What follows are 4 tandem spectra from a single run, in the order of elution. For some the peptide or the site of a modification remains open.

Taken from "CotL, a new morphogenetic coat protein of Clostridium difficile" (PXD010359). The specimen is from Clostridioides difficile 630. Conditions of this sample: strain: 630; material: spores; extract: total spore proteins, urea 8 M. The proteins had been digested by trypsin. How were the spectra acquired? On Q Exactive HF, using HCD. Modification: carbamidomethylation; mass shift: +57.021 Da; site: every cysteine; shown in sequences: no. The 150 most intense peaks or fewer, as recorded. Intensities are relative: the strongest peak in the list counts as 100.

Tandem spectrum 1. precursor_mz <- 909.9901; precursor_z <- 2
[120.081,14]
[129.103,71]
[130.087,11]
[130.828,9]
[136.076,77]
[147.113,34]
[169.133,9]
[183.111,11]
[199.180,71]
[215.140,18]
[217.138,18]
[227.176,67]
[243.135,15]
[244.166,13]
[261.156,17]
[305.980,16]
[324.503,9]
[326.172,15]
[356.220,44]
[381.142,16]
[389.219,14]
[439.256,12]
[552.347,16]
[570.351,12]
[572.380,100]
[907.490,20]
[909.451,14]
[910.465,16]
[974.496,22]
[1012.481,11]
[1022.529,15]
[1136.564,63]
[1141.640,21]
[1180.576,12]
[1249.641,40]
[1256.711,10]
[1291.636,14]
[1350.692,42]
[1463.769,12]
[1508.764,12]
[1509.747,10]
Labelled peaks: y1+ 147.113, y5+ 572.380, y8+ 907.490, y9+ 1022.529, y10+ 1136.564, y11+ 1249.641, y12+ 1350.692, y13+ 1463.769, b2+ 227.176, b3+ 356.220, b5+ 570.351, y1-H2O+ 129.103, y1-NH3+ 130.087, b5-H2O+ 552.347, a2+ 199.180, internal LT 215.140, internal LE 243.135, internal DPI 326.172, immonium Y 136.076
First choice: ILELTLNN[+0.9840]GYDPISKK
Confidence: 0.90
Calculated mass: 1817.9775 Da; Precursor mass error: -6.5 ppm

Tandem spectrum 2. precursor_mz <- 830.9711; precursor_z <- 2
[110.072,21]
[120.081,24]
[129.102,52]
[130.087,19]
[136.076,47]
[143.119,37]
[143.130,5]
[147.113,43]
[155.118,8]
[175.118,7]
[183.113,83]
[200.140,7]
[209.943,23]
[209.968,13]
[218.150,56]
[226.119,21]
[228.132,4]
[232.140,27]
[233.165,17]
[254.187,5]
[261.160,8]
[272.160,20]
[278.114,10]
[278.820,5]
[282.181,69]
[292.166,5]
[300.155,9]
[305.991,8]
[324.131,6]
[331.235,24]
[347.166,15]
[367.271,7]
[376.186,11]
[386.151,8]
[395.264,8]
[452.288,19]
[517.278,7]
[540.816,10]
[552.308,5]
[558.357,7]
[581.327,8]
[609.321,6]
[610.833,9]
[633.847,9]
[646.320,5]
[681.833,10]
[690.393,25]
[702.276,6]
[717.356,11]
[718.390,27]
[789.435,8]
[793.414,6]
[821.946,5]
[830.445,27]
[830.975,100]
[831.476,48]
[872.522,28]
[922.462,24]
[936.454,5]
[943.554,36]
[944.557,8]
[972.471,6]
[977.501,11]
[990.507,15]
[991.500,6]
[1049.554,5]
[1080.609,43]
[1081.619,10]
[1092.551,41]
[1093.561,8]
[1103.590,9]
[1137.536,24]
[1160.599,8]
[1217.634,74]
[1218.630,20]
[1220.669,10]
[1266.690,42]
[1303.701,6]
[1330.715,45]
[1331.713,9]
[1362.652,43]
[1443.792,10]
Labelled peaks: y1+ 147.113, y2+ 218.150, y3+ 331.235, y6+ 558.357, y9+ 872.522, y10+ 943.554, y11+ 1080.609, y11++ 540.816, y13+ 1266.690, y13++ 633.847, y14++ 690.393, b2+ 183.113, b3+ 282.181, b4+ 395.264, b5+ 452.288, b6+ 581.327, b7+ 718.390, b8+ 789.435, b10+ 990.507, b11+ 1103.590, b12+ 1160.599, b13+ 1217.634, b13++ 609.321, b14+ 1330.715, b15+ 1443.792, y1-H2O+ 129.102, y1-NH3+ 130.087, y2-H2O+ 200.140, b10-H2O+ 972.471, a2+ 155.118, a3+ 254.187, a4+ 367.271, prec++ 830.975, internal LGE 300.155, internal GEH 324.131, immonium H 110.072, prec++ M+1 831.476, y10+ M+1 944.557, y11+ M+1 1081.619, b13+ M+1 1218.630, b14+ M+1 1331.713
First choice: [+26.0157]-VGVLGEHASNLGGIIAK
Confidence: 0.70

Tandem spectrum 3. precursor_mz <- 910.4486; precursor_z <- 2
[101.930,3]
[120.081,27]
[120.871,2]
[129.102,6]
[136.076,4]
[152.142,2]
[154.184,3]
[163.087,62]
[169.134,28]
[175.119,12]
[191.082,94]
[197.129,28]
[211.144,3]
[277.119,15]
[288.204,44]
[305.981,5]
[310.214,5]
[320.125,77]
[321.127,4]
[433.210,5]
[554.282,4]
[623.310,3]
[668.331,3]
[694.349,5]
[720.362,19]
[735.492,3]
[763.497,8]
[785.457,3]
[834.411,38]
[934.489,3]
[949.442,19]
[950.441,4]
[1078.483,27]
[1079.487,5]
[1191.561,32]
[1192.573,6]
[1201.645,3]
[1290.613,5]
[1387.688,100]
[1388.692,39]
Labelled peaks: y1+ 175.119, y2+ 288.204, y5+ 623.310, y6+ 720.362, y7+ 834.411, y8+ 949.442, y9+ 1078.483, y10+ 1191.561, y12+ 1387.688, y12++ 694.349, b1+ 191.082, b2+ 320.125, b3+ 433.210, a1+ 163.087, internal PV-CO 169.134, internal PV 197.129, internal IP 211.144, internal IPV 310.214, internal PVIED 554.282, internal PVIEDN 668.331, immonium F 120.081, immonium Y 136.076, b2+ M+1 321.127, y8+ M+1 950.441, y9+ M+1 1079.487, y10+ M+1 1192.573, y12+ M+1 1388.692
First choice: [+43.0058]-FEIPVIEDNPYGDLR
Confidence: 0.90
Calculated mass: 1818.8788 Da; Precursor mass error: +2.1 ppm

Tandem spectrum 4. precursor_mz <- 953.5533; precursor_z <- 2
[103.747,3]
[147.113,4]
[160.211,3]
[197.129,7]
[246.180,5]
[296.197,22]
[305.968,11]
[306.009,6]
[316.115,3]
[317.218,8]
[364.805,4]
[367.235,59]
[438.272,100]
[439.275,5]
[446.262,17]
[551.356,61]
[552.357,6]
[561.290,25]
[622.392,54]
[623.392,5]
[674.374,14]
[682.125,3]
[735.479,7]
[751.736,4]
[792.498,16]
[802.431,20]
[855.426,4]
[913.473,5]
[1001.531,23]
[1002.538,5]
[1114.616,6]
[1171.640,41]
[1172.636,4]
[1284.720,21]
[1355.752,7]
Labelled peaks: y1+ 147.113, y2+ 246.180, y3+ 317.218, y4+ 446.262, y5+ 561.290, y6+ 674.374, y8+ 802.431, y10+ 1001.531, y11+ 1114.616, y12+ 1171.640, y13+ 1284.720, y14+ 1355.752, b2+ 197.129, b3+ 296.197, b4+ 367.235, b5+ 438.272, b6+ 551.356, b7+ 622.392, b8+ 735.479, b9+ 792.498, y9-NH3+ 913.473, internal DEA 316.115, b5+ M+1 439.275, b6+ M+1 552.357, b7+ M+1 623.392, y10+ M+1 1002.538, y12+ M+1 1172.636
First choice: [+26.0157]-IGVAALALGIAQGALDEAVK
Confidence: 0.90
Calculated mass: 1905.0935 Da; Precursor mass error: -0.8 ppm